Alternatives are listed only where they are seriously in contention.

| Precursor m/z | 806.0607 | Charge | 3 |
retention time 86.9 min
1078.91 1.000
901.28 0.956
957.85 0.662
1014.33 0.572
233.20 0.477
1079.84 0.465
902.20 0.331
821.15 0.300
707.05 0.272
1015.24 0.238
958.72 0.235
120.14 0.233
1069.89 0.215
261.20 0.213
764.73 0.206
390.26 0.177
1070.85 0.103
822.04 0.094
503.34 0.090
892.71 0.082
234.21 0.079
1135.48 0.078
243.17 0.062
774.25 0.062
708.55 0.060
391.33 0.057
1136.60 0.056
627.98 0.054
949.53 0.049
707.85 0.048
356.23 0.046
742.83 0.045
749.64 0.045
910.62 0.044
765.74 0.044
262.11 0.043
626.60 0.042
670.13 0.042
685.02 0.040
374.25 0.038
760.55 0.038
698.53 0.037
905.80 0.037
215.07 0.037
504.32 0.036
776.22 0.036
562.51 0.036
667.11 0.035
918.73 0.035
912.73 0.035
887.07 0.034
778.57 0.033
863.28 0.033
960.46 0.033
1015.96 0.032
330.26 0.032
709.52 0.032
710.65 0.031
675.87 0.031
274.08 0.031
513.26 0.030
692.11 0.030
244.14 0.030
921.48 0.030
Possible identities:
  FIELLC[+57.0215]LDC[+57.0215]VQSTEEFTRR - very high, 99%
Calculated monoisotopic mass: 2415.1563 Da
Share of listed intensity explained: 65%
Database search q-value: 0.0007
Protein match: Spindle assembly abnormal protein 6 N-terminal domain-containing protein (TGME49_301420, A0A125YIU0)
Organism: Toxoplasma gondii
Observed mass: 2415.160 Da
Order not shown by the fragments: F1-I2, C9-E14, E15-R19
Fragment ions:
120.14,imm. F
233.20,a2
243.17,b2-18
261.20,b2
390.26,b3
391.33,b3 13C
503.34,b4
504.32,b4 13C
707.05,y11^2+
708.55,y5
709.52,y5 13C
764.73,y12^2+
821.15,y13^2+
901.28,y14^2+
921.48,y7-17
957.85,y15^2+
1014.33,y16^2+
1069.89,y17-18^2+ or y17-17^2+
1078.91,y17^2+

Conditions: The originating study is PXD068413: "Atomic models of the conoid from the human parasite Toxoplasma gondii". The origin of the sample is Toxoplasma gondii. Proteolysis was carried out with trypsin. The experiment used Orbitrap Eclipse as its mass spectrometer. Fragment m/z values are accurate only to about 0.5.